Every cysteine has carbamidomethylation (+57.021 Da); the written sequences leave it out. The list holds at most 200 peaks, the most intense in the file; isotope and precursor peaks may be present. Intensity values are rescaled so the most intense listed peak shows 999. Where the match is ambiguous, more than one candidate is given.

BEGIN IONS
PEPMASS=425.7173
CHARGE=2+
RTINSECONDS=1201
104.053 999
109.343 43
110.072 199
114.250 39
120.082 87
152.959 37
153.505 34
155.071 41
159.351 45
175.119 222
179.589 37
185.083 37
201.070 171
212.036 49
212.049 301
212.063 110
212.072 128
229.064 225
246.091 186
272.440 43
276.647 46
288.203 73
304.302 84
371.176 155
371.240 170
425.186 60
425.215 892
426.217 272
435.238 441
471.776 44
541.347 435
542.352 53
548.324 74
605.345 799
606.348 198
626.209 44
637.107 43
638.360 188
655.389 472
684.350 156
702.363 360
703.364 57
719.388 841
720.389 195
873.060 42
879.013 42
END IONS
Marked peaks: 175.119: y1 | 288.203: y2 | 435.238: y3 | 548.324: y4 | 605.345: y5 | 719.388: y6 | 246.091: b2 | 371.240: y3-CH4SO | 541.347: y5-CH4SO | 655.389: y6-CH4SO | 702.363: y6-NH3 | 229.064: b2-NH3 | 104.053: immonium M | 542.352: y5-CH4SO M+1 | 606.348: y5 M+1 | 703.364: y6-NH3 M+1 | 720.389: y6 M+1
Sequence: MNGIM(ox)LR
Estimated confidence: near certain, 99%
Alternative assignments: none close
PTMs: oxidation on M5; Monoisotopic mass: 849.4201 Da; Mass error: -0.0 ppm; Matched intensity: 63%; Protein match: Glucocorticoid modulatory element-binding protein 2 (GMEB2, Q9UKD1); Protein positions: 148-154; Taxon: Homo sapiens; Order not shown by the fragments: none

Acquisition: The sample under study is from Homo sapiens. Sample conditions: strain: U2OS; material: cells; method: Q Exactive HF; fraction: F5. Cleaved with trypsin. Tandem mass spectra were obtained by HCD.